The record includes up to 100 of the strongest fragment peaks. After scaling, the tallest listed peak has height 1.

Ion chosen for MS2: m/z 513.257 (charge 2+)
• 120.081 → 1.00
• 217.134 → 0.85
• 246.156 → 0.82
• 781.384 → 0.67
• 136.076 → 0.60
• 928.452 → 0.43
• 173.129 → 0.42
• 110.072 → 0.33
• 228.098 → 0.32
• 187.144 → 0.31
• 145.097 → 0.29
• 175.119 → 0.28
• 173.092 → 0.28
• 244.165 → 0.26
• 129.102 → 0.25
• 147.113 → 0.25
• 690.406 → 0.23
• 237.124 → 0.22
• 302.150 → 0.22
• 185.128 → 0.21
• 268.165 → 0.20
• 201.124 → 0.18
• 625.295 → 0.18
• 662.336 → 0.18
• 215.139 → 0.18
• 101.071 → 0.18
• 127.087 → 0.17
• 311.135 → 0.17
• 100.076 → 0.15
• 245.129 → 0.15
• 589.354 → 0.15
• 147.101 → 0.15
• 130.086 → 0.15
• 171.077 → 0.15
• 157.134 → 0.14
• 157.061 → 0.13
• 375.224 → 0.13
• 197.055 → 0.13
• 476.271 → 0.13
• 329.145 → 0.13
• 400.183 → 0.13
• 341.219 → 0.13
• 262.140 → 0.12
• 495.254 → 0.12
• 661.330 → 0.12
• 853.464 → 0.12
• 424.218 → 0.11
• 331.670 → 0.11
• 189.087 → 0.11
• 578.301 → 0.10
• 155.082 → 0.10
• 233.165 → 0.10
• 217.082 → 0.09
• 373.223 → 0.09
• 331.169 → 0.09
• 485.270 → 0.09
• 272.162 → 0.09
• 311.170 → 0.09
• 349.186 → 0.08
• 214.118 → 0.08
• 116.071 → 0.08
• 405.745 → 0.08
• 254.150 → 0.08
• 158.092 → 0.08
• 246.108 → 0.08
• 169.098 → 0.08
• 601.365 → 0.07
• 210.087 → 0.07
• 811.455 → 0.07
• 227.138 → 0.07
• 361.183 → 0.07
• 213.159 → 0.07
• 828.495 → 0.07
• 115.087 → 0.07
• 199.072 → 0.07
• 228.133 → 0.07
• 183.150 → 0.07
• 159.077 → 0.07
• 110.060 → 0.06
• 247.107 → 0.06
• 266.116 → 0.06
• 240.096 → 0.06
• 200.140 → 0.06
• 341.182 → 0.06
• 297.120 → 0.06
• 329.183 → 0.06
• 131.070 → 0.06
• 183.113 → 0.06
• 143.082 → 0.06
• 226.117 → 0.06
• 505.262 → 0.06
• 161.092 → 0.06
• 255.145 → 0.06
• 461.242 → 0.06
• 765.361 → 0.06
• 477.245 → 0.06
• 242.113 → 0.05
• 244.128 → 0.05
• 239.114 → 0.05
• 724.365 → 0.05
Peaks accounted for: 175.12: y1 | 246.16: y2 | 361.18: y3 | 625.30: y5 | 724.37: y6 | 781.38: y7 | 928.45: y8 | 245.13: b2 | 302.15: b3 | 158.09: y1-NH3 | 217.13: a2 | 120.08: immonium F | 136.08: immonium Y
Top hit: PFGVTYDAR
Conf.: 99%
Also possible: none in contention
Mods: none | Molecular formula: C47H68N12O14 | Cleavages seen: 7 of 8 | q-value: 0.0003

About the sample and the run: Species: Chlamydomonas reinhardtii. The proteins were cleaved with trypsin. Instrument and fragmentation method: Q Exactive HF, HCD.